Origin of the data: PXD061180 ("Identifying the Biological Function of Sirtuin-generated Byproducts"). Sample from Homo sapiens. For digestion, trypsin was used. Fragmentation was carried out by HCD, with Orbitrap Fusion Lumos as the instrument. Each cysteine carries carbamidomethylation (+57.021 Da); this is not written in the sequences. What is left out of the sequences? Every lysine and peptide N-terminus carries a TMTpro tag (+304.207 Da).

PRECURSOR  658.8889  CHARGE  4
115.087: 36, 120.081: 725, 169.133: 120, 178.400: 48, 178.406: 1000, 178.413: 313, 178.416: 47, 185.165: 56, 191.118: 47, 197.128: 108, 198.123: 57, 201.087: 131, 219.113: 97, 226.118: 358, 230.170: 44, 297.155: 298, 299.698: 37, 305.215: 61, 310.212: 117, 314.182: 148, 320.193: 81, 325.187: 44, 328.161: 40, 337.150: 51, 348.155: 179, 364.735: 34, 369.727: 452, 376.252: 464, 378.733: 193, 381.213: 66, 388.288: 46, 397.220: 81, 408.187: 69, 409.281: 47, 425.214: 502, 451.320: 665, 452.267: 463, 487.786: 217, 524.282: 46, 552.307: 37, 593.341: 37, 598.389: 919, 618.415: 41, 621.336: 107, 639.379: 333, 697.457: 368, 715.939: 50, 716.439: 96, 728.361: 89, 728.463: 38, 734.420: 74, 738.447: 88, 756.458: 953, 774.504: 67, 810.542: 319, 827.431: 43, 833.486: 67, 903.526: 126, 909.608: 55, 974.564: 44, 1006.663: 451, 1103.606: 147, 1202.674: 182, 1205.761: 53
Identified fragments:
451.320 → y1
598.389 → y2
299.698 → y2++
697.457 → y3
810.542 → y4
909.608 → y5
1006.663 → y6
1205.761 → y8
715.939 → y10++
376.252 → b1
756.458 → b5
903.526 → b6
974.564 → b7
1103.606 → b8
1202.674 → b9
639.379 → b4-H2O
738.447 → b5-H2O
728.463 → a5
169.133 → internal VP-CO
191.118 → internal FA-CO
197.128 → internal VP
198.123 → internal PQ-CO
201.087 → internal AE
219.113 → internal FA
226.118 → internal PQ
297.155 → internal PQA
310.212 → internal PVL
325.187 → internal VPQ
328.161 → internal QAQ
348.155 → internal FAE
381.213 → internal PPSV
409.281 → internal PVLV
425.214 → internal PQAQ
621.336 → internal PQAQPV
120.081 → imm(F)
305.215 → whole tag
Call: APPSVFAEVPQAQPVLVFK (confidence 99%)
Molecular formula: C113[13C]14H200N24[15N]4O31; Explained intensity: 68%; Protein: Aspartate aminotransferase, cytoplasmic (GOT1, P17174); Position in protein: 2-20; Protein's organism: Homo sapiens; Precursor neutral mass: 2631.526 Da